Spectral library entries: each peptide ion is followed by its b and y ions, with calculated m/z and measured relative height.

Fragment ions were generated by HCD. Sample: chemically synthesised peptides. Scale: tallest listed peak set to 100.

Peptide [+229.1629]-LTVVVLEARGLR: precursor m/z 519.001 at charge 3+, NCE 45
175.119 73 y1
251.166 4 y4²⁺
286.685 47 y5²⁺
288.203 7 y2
343.254 47 b1
345.224 26 y3
444.302 80 b2
457.283 9 y8²⁺
501.326 4 y4
506.817 3 y9²⁺
543.370 100 b3
556.351 13 y10²⁺
572.363 9 y5
605.890 3 b9²⁺
606.875 8 y11²⁺
642.439 64 b4
701.405 8 y6
741.507 20 b5
814.489 10 y7
913.558 5 y8
1012.626 9 y9
1111.695 4 y10

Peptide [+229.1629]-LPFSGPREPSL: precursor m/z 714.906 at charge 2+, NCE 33
219.134 2 y2
316.187 12 y3
343.254 100 b1
440.307 2 b2
492.795 8 b7²⁺
557.316 14 b8²⁺
587.375 4 b3
605.843 1 b9²⁺
649.359 3 b10²⁺
674.407 4 b4
698.383 2 y6
731.429 5 b5
755.405 3 y7
842.437 4 y8
989.505 2 y9
1086.558 49 y10

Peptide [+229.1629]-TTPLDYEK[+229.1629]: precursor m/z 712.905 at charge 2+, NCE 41
331.218 88 b1
376.276 100 y1
432.266 50 b2
497.276 2 y6²⁺
505.318 24 y2
642.402 9 b4
668.382 44 y3
757.429 35 b5
783.409 15 y4
896.493 3 y5
920.493 3 b6
993.545 19 y6
1094.593 3 y7

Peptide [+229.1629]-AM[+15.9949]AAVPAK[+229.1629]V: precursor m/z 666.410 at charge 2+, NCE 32
301.207 19 b1
448.243 7 b2
475.344 6 y2
519.280 5 b3
546.381 2 y3
590.317 19 b4
607.870 26 b8²⁺
643.434 100 y4
689.385 46 b5
742.502 13 y5
813.540 11 y6
857.475 3 b7
884.577 11 y7
1031.612 5 y8

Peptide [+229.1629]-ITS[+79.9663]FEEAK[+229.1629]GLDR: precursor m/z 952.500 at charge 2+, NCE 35
175.119 100 y1
290.146 4 y2
343.254 94 b1
403.230 3 y3
444.302 30 b2
444.777 4 y6²⁺
460.251 18 y4
509.298 4 y7²⁺
647.354 7 y9²⁺
817.509 8 y5
865.444 4 b11²⁺
888.546 30 y6
1017.589 16 y7
1146.632 10 y8
1293.700 17 y9

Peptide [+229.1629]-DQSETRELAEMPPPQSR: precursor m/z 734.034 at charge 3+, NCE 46
175.119 39 y1
262.151 11 y2
292.661 15 y5²⁺
345.197 30 b1
473.256 15 b2
473.743 8 b6²⁺
487.262 18 y4
538.265 13 b7²⁺
560.288 18 b3
584.315 37 y5
594.807 13 b8²⁺
630.325 31 b9²⁺
681.368 82 y6
689.330 40 b4
694.846 100 b10²⁺
760.367 15 b11²⁺
812.408 12 y7
941.451 6 y8
1012.488 13 y9

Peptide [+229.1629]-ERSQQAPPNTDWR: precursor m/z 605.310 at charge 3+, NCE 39
175.119 10 y1
258.161 3 b2²⁺
301.677 2 b3²⁺
359.213 1 b1
361.198 100 y2
365.706 4 b4²⁺
394.688 3 y6²⁺
429.735 15 b5²⁺
443.214 9 y7²⁺
465.254 17 b6²⁺
513.780 12 b7²⁺
562.307 2 b8²⁺
602.346 2 b3
619.328 7 b9²⁺
669.852 2 b10²⁺
727.365 47 b11²⁺
728.358 11 y12²⁺
730.405 2 b4
788.369 10 y6
820.405 1 b12²⁺
858.463 4 b5
885.421 11 y7
929.500 8 b6
956.458 2 y8
1299.608 1 y11